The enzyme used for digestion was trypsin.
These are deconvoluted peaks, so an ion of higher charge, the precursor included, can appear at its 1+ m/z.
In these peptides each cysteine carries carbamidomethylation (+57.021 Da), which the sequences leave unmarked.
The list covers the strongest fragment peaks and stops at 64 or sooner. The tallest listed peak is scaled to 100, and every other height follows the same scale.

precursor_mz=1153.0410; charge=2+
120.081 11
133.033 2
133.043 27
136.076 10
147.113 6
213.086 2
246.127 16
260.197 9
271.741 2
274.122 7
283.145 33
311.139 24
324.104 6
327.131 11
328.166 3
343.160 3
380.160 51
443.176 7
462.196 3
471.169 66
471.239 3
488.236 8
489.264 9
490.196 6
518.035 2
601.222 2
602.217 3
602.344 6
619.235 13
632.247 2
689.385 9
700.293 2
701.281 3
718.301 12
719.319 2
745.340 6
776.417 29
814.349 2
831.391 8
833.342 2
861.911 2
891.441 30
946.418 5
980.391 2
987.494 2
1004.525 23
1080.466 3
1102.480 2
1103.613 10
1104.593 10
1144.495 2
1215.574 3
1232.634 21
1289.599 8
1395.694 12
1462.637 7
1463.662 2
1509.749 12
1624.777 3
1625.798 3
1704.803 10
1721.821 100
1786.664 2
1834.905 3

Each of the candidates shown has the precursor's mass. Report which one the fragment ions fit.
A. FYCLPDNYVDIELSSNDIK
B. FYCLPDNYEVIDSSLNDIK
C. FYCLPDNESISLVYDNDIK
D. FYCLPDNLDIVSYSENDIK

The answer is B, FYCLPDNYEVIDSSLNDIK.

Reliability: secure
Assigned peaks:
120.08 imm F
133.04 imm C(cam)
136.08 imm Y
147.11 y(1)
213.09 int(PD)
246.13 int(CL-CO)
260.20 y(2)
274.12 int(CL)
283.15 a(2)
311.14 b(2)
324.10 int(YC)
327.13 int(PDN)
343.16 int(LND)
443.18 a(3)
471.17 b(3)
489.26 y(4)
490.20 int(PDNY)
602.34 y(5)
619.24 int(PDNYE)
689.39 y(6)
718.30 int(PDNYEV)
776.42 y(7)
891.44 y(8)
987.49 y(9)-NH3
1004.53 y(9)
1103.61 y(10)
1232.63 y(11)
1395.69 y(12)
1509.75 y(13)
1624.78 y(14)
1704.80 y(15)-NH3
1721.82 y(15)
1834.91 y(16)